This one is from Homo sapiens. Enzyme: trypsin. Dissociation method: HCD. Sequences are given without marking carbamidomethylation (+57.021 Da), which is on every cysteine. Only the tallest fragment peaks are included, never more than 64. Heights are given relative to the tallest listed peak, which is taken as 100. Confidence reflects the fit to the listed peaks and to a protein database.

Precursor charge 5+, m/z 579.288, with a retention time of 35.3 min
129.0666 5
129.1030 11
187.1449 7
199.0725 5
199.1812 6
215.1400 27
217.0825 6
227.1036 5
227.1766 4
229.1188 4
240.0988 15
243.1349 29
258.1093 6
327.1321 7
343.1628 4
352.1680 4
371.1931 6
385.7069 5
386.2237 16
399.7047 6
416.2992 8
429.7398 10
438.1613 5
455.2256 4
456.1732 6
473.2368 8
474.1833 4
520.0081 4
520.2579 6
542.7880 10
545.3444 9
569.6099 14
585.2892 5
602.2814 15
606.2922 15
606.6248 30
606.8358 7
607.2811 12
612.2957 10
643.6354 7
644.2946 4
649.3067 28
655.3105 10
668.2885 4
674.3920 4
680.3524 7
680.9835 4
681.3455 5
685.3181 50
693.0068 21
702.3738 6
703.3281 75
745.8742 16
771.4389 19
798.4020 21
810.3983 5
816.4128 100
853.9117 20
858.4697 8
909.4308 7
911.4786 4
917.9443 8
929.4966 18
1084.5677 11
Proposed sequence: KTNEETILEQSEMM[+15.9949]KPESPEEIRK (fairly confident)
Modified residues: oxidation on M14 | Theoretical neutral mass: 2891.3892 Da | Explained intensity: 81% | Protein match: Sterile alpha motif domain-containing protein 15 (SAMD15, Q9P1V8) | Position in protein: 343-366 | Taxon: Homo sapiens | Order not fixed by the main ion series: K1-E4, P16-E17, I22-K24
Explained peaks: y1-H2O 129.10; int(TI-CO) 187.14; int(SE-H2O) 199.07; int(IL-CO) 199.18; int(TI) 215.14; int(SE) 217.08; int(PE) 227.10; int(IL) 227.18; int(EQ-H2O) 240.10; int(LE) 243.13; int(EQ) 258.11; b6-H2O^2+ 343.16; b6^2+ 352.17; int(LEQ) 371.19; y6^2+ 386.22; b7-H2O^2+ 399.70; y3 416.30; y7^2+ 429.74; b4-H2O 455.23; b4 473.24; int(TNEE) 474.18; y9^2+ 542.79; y4 545.34; y14^3+ 569.61; b10-NH3^2+ 585.29; b5 602.28; y10^2+ 606.84; y15^3+ 612.30; y16^3+ 655.31; y5 674.39; y11^2+ 680.35; b6-H2O 685.32; y17^3+ 693.01; b6 703.33; y12^2+ 745.87; y6 771.44; b7-H2O 798.40; y13^2+ 810.40; b7 816.41; y14^2+ 853.91; y7 858.47; y15-NH3^2+ 909.43; b8-H2O 911.48; y15^2+ 917.94; b8 929.50; y9 1084.57